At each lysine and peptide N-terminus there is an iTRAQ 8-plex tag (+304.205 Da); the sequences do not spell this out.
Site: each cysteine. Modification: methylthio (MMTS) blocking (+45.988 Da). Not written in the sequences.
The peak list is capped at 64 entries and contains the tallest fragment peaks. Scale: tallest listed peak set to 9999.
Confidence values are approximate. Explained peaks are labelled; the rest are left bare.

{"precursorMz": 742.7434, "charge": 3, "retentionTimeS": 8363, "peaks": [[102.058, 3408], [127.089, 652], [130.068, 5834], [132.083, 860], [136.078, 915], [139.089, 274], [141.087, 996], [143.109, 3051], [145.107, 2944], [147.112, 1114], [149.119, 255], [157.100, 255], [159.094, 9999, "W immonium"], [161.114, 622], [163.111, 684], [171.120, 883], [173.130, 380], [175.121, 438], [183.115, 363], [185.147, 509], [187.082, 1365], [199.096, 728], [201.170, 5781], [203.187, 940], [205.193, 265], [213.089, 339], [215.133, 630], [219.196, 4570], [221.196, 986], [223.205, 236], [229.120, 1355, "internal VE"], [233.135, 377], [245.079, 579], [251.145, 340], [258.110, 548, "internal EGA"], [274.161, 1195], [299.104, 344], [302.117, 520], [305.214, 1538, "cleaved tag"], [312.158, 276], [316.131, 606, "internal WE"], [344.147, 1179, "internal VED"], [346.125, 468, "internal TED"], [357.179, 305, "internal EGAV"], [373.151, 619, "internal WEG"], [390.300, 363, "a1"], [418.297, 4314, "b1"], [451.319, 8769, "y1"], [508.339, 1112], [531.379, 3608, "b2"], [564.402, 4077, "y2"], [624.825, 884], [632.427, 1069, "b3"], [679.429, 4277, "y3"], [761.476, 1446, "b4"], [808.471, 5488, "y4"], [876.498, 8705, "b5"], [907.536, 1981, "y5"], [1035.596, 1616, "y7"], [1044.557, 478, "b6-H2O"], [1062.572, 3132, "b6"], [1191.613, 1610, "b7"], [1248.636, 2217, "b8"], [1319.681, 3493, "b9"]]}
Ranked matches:
  LLTEDWEGAVEDLK, probability 0.50
  LLTEDWEGAVEDIK, probability 0.50
I/L variants: identical fragment masses.
Neutral mass: 2225.208 Da

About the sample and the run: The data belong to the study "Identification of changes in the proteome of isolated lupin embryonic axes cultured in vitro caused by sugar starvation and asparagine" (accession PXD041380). Organisms in this study: Lupinus albus and Lupinus mutabilis. Conditions of this sample: material: embryonic axes; time: 96 h in vitro culture; medium: Heller medium. The protein sample was treated with trypsin for digestion. Analysis was carried out on Q Exactive.